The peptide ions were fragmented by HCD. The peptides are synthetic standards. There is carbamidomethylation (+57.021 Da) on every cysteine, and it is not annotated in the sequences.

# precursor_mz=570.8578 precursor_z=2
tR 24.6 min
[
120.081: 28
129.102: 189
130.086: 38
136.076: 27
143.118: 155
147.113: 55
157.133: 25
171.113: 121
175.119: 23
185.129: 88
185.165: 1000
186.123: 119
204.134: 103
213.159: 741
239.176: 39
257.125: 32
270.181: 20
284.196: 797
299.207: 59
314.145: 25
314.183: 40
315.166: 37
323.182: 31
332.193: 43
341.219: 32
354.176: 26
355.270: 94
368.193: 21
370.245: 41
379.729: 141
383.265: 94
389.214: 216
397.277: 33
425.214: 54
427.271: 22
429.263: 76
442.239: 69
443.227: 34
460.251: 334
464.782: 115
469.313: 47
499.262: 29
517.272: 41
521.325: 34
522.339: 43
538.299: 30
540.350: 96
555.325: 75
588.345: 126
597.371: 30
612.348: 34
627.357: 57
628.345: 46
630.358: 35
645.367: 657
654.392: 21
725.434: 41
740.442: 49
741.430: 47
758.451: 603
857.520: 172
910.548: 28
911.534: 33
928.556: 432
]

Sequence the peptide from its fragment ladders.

For the precursor at m/z 570.8578 in charge state 2+, the neutral mass is 1139.701 Da.

Reading the y ions from the C-terminus, with water plus a proton (19.018) as the start:
y1 147.113: +128.095 = K
y2 204.134: +57.021 = G
y3 332.193: +128.059 = Q
y4 389.214: +57.021 = G
y5 460.251: +71.037 = A
y6 588.345: +128.094 = K
y7 645.367: +57.022 = G
y8 758.451: +113.084 = L/I
y9 857.520: +99.069 = V
y10 928.556: +71.036 = A
Delta (MH+ - last y): 212.15 = a gap that may be L/I + V (this step gives no order)

b series, N-terminal end first, starting from the mass of a proton (1.007):
b2 213.159: +212.152 = a gap that may be L/I + V (this step gives no order)
b3 284.196: +71.037 = A
b4 383.265: +99.069 = V

Combined: [212.152 Da]AVLGKAGQGK. These steps give only the mass of each gap. Read L as L or I.

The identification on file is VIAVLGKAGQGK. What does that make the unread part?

212.152 Da is VI, whose residues add up to 212.152.
The peptide's calculated mass is 1139.703 Da.

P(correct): 0.99
Peaks accounted for: 147.113 y1, 204.134 y2, 332.193 y3, 389.214 y4, 460.251 y5, 588.345 y6, 645.367 y7, 758.451 y8, 379.729 y8++, 857.520 y9, 429.263 y9++, 928.556 y10, 464.782 y10++, 521.325 y11++, 213.159 b2, 284.196 b3, 383.265 b4, 129.102 y1-H2O, 130.086 y1-NH3, 186.123 y2-H2O, 314.183 y3-H2O, 315.166 y3-NH3, 443.227 y5-NH3, 628.345 y7-NH3, 741.430 y8-NH3, 911.534 y10-NH3, 185.165 a2, 355.270 a4, 143.118 AV-CO internal, 157.133 IA-CO internal, 171.113 AV internal, 185.129 IA internal, 257.125 AGQ internal, 270.181 VLG internal, 299.207 LGK internal, 314.145 AGQG internal, 341.219 AVLG internal, 370.245 LGKA internal, 397.277 IAVL internal